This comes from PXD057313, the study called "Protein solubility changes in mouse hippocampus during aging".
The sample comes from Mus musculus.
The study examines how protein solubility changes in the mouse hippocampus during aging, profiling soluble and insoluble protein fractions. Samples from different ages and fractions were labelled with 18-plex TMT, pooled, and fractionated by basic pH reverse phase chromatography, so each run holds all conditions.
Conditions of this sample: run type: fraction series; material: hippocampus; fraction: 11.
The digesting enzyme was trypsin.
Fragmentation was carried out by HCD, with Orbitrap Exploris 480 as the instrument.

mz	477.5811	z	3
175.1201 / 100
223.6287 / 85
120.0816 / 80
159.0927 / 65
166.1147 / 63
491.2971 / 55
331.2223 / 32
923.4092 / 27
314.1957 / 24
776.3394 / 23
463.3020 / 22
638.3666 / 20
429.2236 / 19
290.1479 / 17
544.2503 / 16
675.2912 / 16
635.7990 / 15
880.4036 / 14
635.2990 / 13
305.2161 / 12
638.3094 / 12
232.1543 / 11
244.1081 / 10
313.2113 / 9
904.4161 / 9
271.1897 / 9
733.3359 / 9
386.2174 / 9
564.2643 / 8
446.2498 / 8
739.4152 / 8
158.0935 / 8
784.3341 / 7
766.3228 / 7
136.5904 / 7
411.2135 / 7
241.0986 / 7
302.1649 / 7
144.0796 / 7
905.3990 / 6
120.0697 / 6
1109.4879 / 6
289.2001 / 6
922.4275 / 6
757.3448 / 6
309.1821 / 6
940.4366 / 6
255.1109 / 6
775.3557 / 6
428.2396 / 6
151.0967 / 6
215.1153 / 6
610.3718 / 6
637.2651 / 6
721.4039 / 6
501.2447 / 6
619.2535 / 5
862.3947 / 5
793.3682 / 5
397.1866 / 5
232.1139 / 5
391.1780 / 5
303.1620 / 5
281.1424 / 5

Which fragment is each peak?
175.12: y1
331.22: y2
166.11: y2^2
446.25: y3
223.63: y3^2
281.14: y4^2
793.37: y6
397.19: y6^2
940.44: y7
491.30: b1
638.37: b2
739.42: b3
158.09: y1-NH3
313.21: y2-H2O
314.20: y2-NH3
428.24: y3-H2O
429.22: y3-NH3
215.12: y3-NH3^2
544.25: y4-NH3
675.29: y5-NH3
775.36: y6-H2O
776.34: y6-NH3
922.43: y7-H2O
923.41: y7-NH3
721.40: b3-H2O
463.30: a1
610.37: a2
120.08: imm(F)
159.09: imm(W)
305.22: intact tag

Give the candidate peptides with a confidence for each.
[TMTpro]-WFTMDDRR
Confidence in the match: 99%

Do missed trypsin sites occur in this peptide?
n = 1; after R7.

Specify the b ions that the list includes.
b1, b2 and b3.